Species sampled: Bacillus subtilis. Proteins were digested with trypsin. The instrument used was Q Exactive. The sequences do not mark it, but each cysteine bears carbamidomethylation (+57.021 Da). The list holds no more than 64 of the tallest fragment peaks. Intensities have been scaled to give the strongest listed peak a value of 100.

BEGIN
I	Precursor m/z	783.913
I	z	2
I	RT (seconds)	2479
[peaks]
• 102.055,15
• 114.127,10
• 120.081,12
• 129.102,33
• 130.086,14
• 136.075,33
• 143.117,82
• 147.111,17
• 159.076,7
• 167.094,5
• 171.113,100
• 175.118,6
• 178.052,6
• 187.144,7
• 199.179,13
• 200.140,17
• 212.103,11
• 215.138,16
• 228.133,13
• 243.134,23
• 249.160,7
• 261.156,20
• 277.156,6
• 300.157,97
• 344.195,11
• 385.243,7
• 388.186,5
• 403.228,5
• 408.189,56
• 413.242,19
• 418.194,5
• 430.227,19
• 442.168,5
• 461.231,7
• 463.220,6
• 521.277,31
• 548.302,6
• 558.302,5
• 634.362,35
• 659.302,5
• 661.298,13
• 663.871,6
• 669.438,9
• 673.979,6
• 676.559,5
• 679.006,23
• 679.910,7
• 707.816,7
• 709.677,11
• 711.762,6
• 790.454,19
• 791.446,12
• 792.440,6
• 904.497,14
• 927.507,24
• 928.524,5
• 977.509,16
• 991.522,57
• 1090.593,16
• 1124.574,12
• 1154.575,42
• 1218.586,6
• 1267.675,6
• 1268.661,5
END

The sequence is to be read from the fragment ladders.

Precursor record: m/z 783.913 | charge 2+ | neutral mass 1565.811 Da.

In the y series, reading runs from the C-terminus and begins at water plus a proton (19.018):
y1 147.111: +128.093 = K
y2 261.156: +114.045 = N
y3 408.189: +147.033 = M(+15.99)
y4 521.277: +113.088 = L/I
y5 634.362: +113.085 = L/I
y? 790.454: +156.092 = a gap, perhaps R, or G + V
y? 904.497: +114.043 = N
y? 991.522: +87.025 = S
y? 1154.575: +163.053 = Y
y? 1267.675: +113.100 = L/I
Gap from the last y ion to MH+: 299.14 = a gap, perhaps L/I + W

Reading from the N-terminal end, the b series starts at a proton (1.007):
b2 171.113: +170.106 = a gap, perhaps A + V, or G + L/I
b3 300.157: +129.044 = E
b4 413.242: +113.085 = L/I

That gives {170.106}ELYSN{156.092}LLM[Oxidation]NK; these steps do not settle the rest. Read L as L or I.

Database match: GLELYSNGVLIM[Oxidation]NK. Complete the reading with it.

- GL: calculated 170.106, observed 170.106
- GV: calculated 156.090, observed 156.092
Its calculated mass is 1565.812 Da, and the precursor gives 1565.811.

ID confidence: high, 99%
Peaks accounted for:
147.111 → y1+
261.156 → y2+
408.189 → y3+
521.277 → y4+
634.362 → y5+
790.454 → y7+
904.497 → y8+
991.522 → y9+
1154.575 → y10+
1267.675 → y11+
171.113 → b2+
300.157 → b3+
413.242 → b4+
129.102 → y1-H2O+
130.086 → y1-NH3+
344.195 → y3-CH4SO+
1090.593 → y10-CH4SO+
558.302 → b5-H2O+
143.117 → a2+
385.243 → a4+
215.138 → internal LE-CO
243.134 → internal LE
249.160 → internal LY-CO
277.156 → internal LY
102.055 → imm. E
136.075 → imm. Y